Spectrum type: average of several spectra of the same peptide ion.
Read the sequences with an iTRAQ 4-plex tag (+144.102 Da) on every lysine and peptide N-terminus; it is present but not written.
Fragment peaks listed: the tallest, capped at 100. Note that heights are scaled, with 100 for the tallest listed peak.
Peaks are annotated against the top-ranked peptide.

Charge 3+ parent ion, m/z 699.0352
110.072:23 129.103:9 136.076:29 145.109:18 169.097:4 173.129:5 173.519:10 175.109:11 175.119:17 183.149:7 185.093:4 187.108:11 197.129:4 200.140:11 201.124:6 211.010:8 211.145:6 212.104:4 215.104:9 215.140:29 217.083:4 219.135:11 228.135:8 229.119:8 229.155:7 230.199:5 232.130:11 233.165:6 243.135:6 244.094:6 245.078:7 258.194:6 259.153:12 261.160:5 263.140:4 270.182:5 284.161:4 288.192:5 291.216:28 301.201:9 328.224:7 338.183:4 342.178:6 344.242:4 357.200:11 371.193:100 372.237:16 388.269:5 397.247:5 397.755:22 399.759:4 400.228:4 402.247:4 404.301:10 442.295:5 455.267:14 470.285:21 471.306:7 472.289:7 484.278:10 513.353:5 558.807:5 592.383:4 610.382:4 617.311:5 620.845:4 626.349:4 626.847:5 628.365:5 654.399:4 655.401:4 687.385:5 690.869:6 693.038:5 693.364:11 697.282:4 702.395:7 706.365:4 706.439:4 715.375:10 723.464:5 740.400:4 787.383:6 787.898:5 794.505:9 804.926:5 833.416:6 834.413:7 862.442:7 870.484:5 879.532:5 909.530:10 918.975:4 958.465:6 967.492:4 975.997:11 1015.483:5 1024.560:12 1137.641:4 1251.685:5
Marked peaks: 175.119 y1; 338.183 y2; 610.382 y3; 723.464 y4; 794.505 y5; 397.755 y5^2; 909.530 y6; 455.267 y6^2; 1024.560 y7; 1137.641 y8; 1251.685 y9; 626.349 y9^2; 690.869 y10^2; 740.400 y11^2; 804.926 y12^2; 862.442 y13^2; 918.975 y14^2; 259.153 b1; 372.237 b2; 715.375 b5; 958.465 b7; 706.439 y4-17; 344.242 a2; 687.385 a5; 693.038 precursor-18^3; 693.364 precursor-17^3; 136.076 Y immonium; 145.109 intact tag; 626.847 y9^2+i
Candidates:
  NIDEVENLDDALKYR, almost certain, 99%
Formula: C85[13C]6H147N23[15N]2O31 | Backbone bonds with an ion: 14 of 14

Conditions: The biological source of the sample is Plasmodium falciparum. Fragmented by HCD.